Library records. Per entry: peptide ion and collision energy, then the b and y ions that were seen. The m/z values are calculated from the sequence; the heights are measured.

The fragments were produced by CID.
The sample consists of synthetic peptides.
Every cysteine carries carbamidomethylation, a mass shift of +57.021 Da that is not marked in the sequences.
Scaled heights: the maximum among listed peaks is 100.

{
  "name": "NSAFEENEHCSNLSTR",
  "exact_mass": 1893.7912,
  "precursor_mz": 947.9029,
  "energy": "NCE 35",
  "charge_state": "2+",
  "MZ": [273.12,276.17,363.20,420.19,476.28,487.73,549.23,552.25,590.33,609.27,609.73,653.24,673.79,677.36,678.27,710.27,738.31,766.81,792.32,810.32,811.85,837.39,847.37,860.85,890.88,921.36,974.45,1058.42,1103.49,1217.53,1218.45,1305.48,1346.58,1419.52,1475.62,1532.61,1619.64,1622.69,1693.72,1720.69],
  "i": [3,2,14,2,14,2,5,1,13,4,4,1,7,54,17,1,10,1,2,1,42,100,30,1,16,25,96,31,35,56,42,10,43,9,29,22,4,12,2,3],
  "label": ["b3","y2","y3","b4","y4","y8++","b5","y9++","y5","y10++","b10++","b11++","y11++","y6","b6","b12++","y12++","b13++","b7","b14++","y13++","y7","y14++","b15++","y15++","b8","y8","b9","y9","y10","b10","b11","y11","b12","y12","b13","b14","y13","y14","b15"]
}

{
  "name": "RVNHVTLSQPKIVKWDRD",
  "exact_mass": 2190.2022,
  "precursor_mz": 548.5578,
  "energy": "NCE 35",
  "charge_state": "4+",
  "MZ": [202.79,203.09,236.47,240.45,254.14,256.18,273.48,274.16,290.15,296.13,303.18,303.68,311.17,354.20,360.18,370.22,378.21,386.22,405.17,409.71,410.74,420.91,428.91,454.26,457.92,466.25,491.63,495.61,507.28,518.29,529.29,530.30,534.33,562.32,566.81,578.83,591.25,596.35,606.35,608.00,634.70,642.86,679.04,686.37,686.73,687.40,707.39,719.35,736.94,742.91,793.44,818.42,820.48,842.97,907.51,911.50,931.50,951.54,968.52,1029.59,1035.57,1059.59,1132.62,1156.65,1371.74],
  "i": [1,1,1,4,9,1,1,1,5,1,1,11,1,5,2,6,1,1,2,2,3,1,2,3,3,6,9,5,35,8,7,18,14,5,3,9,11,2,7,3,7,5,5,15,21,19,4,5,32,22,100,4,1,6,1,1,2,1,1,1,1,1,1,2,1],
  "label": ["b5+++","y3++","b6+++","y5+++","b4++","b2","y6+++","b7+++","y2","y4++","b8+++","b5++","y7+++","b6++","y5++","b3","b10+++","y9+++","y3","y6++","b7++","b11+++","y10+++","b8++","y11+++","y7++","b13+++","y12+++","b4","b9++","y13+++","y8++","b14+++","y14+++","b10++","y9++","y4","b15+++","b5","y15+++","b16+++","y10++","y17+++","y11++","b17+++","b12++","b6","y5","b13++","y12++","y13++","y6","b7","y14++","b8","y15++","y7","b16++","y16++","b17++","b9","y8","b10","y9","y11"]
}

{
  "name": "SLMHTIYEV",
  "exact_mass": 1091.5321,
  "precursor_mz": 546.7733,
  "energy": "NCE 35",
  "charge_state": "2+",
  "MZ": [201.12,235.12,247.13,332.16,342.18,381.20,410.19,423.71,446.72,469.22,488.23,503.26,523.28,570.27,624.32,683.35,761.38,846.42,892.42,975.46,1005.51],
  "i": [3,1,11,1,5,5,26,6,19,4,100,12,24,1,2,38,3,43,8,64,1],
  "label": ["b2","b4++","y2","b3","b6++","y6++","y3","b7++","y7++","b4","b8++","y8++","y4","b5","y5","b6","y6","b7","y7","b8","y8"]
}

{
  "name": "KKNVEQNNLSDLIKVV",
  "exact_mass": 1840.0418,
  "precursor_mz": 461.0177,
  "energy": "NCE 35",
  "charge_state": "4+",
  "MZ": [129.10,157.44,173.13,186.12,200.46,217.15,229.67,243.14,257.20,281.16,286.21,300.18,319.17,343.73,345.25,356.86,364.21,371.24,385.88,387.24,421.23,424.22,458.33,461.91,470.31,499.61,534.79,542.31,571.42,571.66,575.33,578.31,599.35,635.82,686.38,686.44,692.36,727.41,735.91,748.91,773.48,812.95,841.45,862.49,886.56,955.50,1000.60,1155.61],
  "i": [1,1,1,1,1,2,5,3,1,1,9,1,6,14,14,30,2,1,56,11,2,8,1,1,2,3,33,5,16,16,17,16,1,100,28,28,16,1,1,6,20,5,1,1,1,1,1,1],
  "label": ["b2++","b4+++","y3++","b3++","b5+++","y2","y4++","b6+++","b2","b7+++","y5++","b5++","b8+++","y6++","y3","b9+++","b6++","b3","b10+++","y7++","b7++","b11+++","y4","b12+++","b4","b13+++","b9++","b14+++","y5","y15+++","b15+++","b10++","b5","b11++","y12++","y6","b12++","b6","y13++","b13++","y7","b14++","b7","b15++","y8","b8","y9","b10"]
}

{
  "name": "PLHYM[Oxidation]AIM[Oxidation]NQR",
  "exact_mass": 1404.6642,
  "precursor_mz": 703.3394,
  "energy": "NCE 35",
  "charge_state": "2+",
  "MZ": [211.14,303.18,339.17,348.20,365.17,417.22,448.21,495.23,511.27,552.25,564.26,598.27,616.28,654.81,658.30,677.34,729.34,748.38,842.42,895.41,989.46,1058.48,1103.50,1195.53,1231.56,1308.62],
  "i": [2,3,3,14,1,10,2,1,10,2,18,100,4,14,14,11,9,19,17,25,8,41,4,4,6,1],
  "label": ["b2","y2","y5++","b3","b6++","y3","y7++","b8++","b4","b9++","y4","y9++","b10++","y10++","b5","y5","b6","y6","b7","y7","b8","y8","b9","y9","b10","y10"]
}

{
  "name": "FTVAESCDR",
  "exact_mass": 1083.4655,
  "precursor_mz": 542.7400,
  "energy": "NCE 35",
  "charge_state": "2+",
  "MZ": [175.12,249.12,269.11,290.15,333.63,348.19,369.15,419.23,450.18,469.21,537.21,548.27,635.30,666.25,737.29,795.33,836.36,910.36,937.40],
  "i": [4,24,1,4,1,8,1,45,14,4,21,6,4,60,100,1,88,3,5],
  "label": ["y1","b2","y4++","y2","y5++","b3","y6++","b4","y3","y8++","y4","b5","b6","y5","y6","b7","y7","b8","y8"]
}

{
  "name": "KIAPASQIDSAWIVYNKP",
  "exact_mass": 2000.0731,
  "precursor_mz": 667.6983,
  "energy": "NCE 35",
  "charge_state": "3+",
  "MZ": [241.16,242.19,244.17,261.14,313.22,358.21,367.22,405.25,410.28,460.26,462.76,481.31,506.28,521.27,539.29,541.80,568.35,620.34,634.84,653.35,691.38,696.40,717.37,733.42,740.91,760.89,796.41,809.49,822.44,844.94,879.46,880.45,919.50,924.51,937.00,943.51,990.54,1011.55,1077.57,1082.58,1192.60,1268.66,1305.68,1381.75,1433.74,1480.82,1643.88,1757.92],
  "i": [1,1,1,1,2,2,1,1,1,2,1,1,2,9,2,7,1,10,14,6,9,3,5,5,19,1,2,2,9,3,13,7,7,1,5,100,1,1,1,3,1,1,1,1,1,1,1,1],
  "label": ["b5++","b2","y2","y4++","b3","y3","y6++","b8++","b4","y7++","b9++","b5","b10++","y4","y9++","b11++","b6","y5","b12++","y11++","b13++","b7","y12++","y6","b14++","y13++","y14++","b8","b15++","y15++","b16++","y16++","y7","b9","y17++","b17++","y8","b10","y9","b11","y10","b12","y11","b13","y12","b14","b15","b16"]
}

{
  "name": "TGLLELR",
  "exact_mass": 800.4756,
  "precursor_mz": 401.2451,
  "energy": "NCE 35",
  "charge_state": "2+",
  "MZ": [159.08,175.12,265.67,272.16,288.20,322.21,350.72,385.24,417.25,514.29,530.33,627.37,643.41,700.44],
  "i": [15,4,1,44,12,25,1,18,58,4,100,2,27,7],
  "label": ["b2","y1","y4++","b3","y2","y5++","y6++","b4","y3","b5","y4","b6","y5","y6"]
}

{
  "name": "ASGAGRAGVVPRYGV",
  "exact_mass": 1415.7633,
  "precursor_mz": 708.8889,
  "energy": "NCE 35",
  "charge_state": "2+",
  "MZ": [216.10,286.15,287.14,314.66,338.17,344.16,364.20,395.23,413.73,459.26,462.26,494.27,500.26,537.31,540.31,565.83,571.29,591.32,601.34,621.84,628.32,629.85,650.35,673.37,690.39,727.38,789.46,826.45,846.48,917.52,923.51,1073.62,1079.61,1130.64,1201.68,1242.67],
  "i": [1,1,1,1,3,1,1,1,1,1,1,3,18,5,48,3,6,58,7,6,6,7,31,7,37,15,8,100,44,59,1,1,1,1,1,2],
  "label": ["b3","b7++","b4","b8++","y3","b5","b9++","y7++","b10++","y9++","b11++","y4","b6","y10++","b12++","y11++","b7","y5","y12++","b13++","b8","y13++","b14++","y14++","y6","b9","y7","b10","y8","y9","b11","y10","b12","y11","y12","b13"]
}

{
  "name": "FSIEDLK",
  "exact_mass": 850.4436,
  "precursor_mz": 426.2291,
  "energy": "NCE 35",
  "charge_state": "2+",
  "MZ": [147.11,235.11,260.20,309.18,348.19,352.69,375.22,477.23,504.27,592.26,617.35,704.38,705.35],
  "i": [3,37,53,2,2,1,4,3,24,41,100,27,10],
  "label": ["y1","b2","y2","y5++","b3","y6++","y3","b4","y4","b5","y5","y6","b6"]
}